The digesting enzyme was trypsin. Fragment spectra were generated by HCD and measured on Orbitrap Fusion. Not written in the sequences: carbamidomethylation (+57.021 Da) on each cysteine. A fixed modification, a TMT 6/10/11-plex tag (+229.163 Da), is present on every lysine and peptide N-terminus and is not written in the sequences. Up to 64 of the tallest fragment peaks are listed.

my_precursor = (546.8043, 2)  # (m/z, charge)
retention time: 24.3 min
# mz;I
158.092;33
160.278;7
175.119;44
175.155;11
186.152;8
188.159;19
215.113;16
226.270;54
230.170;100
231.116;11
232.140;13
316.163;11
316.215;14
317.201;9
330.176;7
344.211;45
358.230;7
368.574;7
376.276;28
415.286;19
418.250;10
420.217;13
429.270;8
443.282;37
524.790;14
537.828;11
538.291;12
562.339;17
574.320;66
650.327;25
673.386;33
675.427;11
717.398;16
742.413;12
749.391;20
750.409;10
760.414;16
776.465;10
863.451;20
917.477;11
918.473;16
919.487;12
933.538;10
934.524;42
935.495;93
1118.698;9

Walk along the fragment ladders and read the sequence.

Precursor (2+) at m/z 546.8043: neutral mass 1091.594 Da.

Beginning at water plus a proton (19.018), read the y ions from the C-terminus:
y1 175.119: +156.101 = R
y2 232.140: +57.021 = G
y4 420.217: +188.077 = perhaps G + M, or S + T (order unknown)
y6 650.327: +230.110 = perhaps E + T, or M + V (order unknown)
y7 749.391: +99.064 = V
Interval from the last y ion to the full peptide (MH+): 343.21 = N with the terminal +229.16

b ions in order from the N-terminus, measured from a proton (1.007):
b1 344.211: +343.204 = N with the terminal +229.16
b2 443.282: +99.071 = V
b3 574.320: +131.038 = M
b4 673.386: +99.066 = V
b5 760.414: +87.028 = S
Final b -> MH+ less water: 314.18 = a stretch of undetermined residues

b 760.414 plus y 232.140 differs from the neutral mass plus two protons by 101.05 = T

The spectrum matches NVMVSTGR, whose calculated mass is 1091.596 Da.

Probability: 99%
Ion assignments:
175.119	y1 +R
232.140	y2 +G
420.217	y4 +ST
650.327	y6 +MV
749.391	y7 +V
344.211	b1 +N
443.282	b2 +V
574.320	b3 +M
673.386	b4 +V
760.414	b5 +S
158.092	y1-NH3
215.113	y2-NH3
316.163	y3-NH3
742.413	b5-H2O
316.215	a1
415.286	a2
538.291	precursor-NH3²⁺
231.116	internal VM
230.170	whole tag